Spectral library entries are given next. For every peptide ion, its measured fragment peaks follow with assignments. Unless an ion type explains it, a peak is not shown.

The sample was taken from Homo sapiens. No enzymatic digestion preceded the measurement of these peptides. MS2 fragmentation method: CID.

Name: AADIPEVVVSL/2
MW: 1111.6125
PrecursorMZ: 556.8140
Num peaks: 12
219.134 36 y2
258.108 11 b3
318.202 17 y3
343.198 19 a4
371.193 40 b4
417.271 48 y4
597.290 8 b6
696.358 63 b7
742.437 93 y7
795.426 33 b8
894.495 100 b9
981.527 12 b10
Match confidence: 99%